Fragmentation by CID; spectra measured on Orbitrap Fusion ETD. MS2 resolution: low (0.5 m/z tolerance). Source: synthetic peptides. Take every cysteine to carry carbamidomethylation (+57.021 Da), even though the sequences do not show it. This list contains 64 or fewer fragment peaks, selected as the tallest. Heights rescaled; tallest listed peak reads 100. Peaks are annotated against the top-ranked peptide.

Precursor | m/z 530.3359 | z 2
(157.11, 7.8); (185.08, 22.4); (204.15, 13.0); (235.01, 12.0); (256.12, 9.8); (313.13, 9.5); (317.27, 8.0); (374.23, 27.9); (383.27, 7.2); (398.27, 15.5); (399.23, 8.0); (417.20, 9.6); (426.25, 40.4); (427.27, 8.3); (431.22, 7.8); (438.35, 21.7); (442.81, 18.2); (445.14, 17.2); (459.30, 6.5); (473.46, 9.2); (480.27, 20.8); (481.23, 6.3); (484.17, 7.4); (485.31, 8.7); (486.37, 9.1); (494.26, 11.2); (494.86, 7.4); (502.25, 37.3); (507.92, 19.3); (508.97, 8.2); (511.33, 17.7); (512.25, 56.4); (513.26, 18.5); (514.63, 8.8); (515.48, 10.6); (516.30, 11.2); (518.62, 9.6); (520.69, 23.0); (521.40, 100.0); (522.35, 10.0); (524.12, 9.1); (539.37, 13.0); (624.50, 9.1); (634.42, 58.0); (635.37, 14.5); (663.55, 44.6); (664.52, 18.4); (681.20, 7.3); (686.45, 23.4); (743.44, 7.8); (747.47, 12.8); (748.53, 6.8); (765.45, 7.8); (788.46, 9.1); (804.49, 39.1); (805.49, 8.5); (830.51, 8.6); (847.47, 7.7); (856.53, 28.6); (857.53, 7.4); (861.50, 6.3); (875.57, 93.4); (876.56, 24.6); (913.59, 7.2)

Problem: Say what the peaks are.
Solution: 204.15 -> y2 +GK | 374.23 -> y4 +IG | 634.42 -> y6 +LF | 861.50 -> y8 +VK | 431.22 -> y8^2 | 426.25 -> b4 | 539.37 -> b5 +L | 686.45 -> b6 +F | 856.53 -> b8 +IG | 913.59 -> b9 +G | 398.27 -> a4 | 511.33 -> a5 | 427.27 -> b4 13C | 635.37 -> y6 13C | 857.53 -> b8 13C

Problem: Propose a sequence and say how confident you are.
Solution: PTVKLFIGGK
Confidence: confident, 98%

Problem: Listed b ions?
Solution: b4, b5, b6, b8 and b9.

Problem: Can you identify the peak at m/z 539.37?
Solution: m/z 539.37 corresponds to b5, i.e. the first 5 residues (PTVKL), charge 1+.

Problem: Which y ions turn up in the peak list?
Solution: y2, y4, y6 and y8.